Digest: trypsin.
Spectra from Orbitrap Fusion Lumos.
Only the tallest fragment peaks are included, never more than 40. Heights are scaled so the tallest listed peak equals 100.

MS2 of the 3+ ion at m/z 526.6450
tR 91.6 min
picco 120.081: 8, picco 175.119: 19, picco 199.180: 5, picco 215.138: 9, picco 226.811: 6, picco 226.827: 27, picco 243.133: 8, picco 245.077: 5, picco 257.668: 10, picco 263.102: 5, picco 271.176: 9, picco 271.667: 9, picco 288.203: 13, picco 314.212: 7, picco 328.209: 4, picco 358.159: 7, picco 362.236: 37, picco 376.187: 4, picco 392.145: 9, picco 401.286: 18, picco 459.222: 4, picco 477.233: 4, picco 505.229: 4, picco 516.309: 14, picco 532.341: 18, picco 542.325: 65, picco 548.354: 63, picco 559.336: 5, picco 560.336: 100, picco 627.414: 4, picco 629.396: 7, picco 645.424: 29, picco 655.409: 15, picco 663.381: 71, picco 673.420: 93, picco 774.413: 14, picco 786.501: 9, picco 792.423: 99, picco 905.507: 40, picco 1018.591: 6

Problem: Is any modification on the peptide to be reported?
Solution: Yes, specifically a TMTpro tag on the N-terminus.

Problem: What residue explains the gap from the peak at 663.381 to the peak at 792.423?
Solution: The step is 129.042; glutamate (E) has residue mass 129.043 and matches it.

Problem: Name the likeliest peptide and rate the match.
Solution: {"[TMTpro]-GPTLLEDFILR": "99%"}

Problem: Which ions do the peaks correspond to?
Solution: y1 = 175.12, y2 = 288.20, y3 = 401.29, y4 = 548.35, y5 = 663.38, y6 = 792.42, y7 = 905.51, y8 = 1018.59, b1 = 362.24, b3 = 560.34, b4 = 673.42, b5 = 786.50, y2-17 = 271.18, y6-18 = 774.41, b3-18 = 542.33, b4-18 = 655.41, a3 = 532.34, a4 = 645.42, int(TL) = 215.14, int(LE) = 243.13, int(ED) = 245.08, int(DF) = 263.10, int(LED) = 358.16, int(DFI) = 376.19, int(EDF) = 392.15, int(LEDF) = 505.23, imm F = 120.08

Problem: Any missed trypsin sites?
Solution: No site was missed.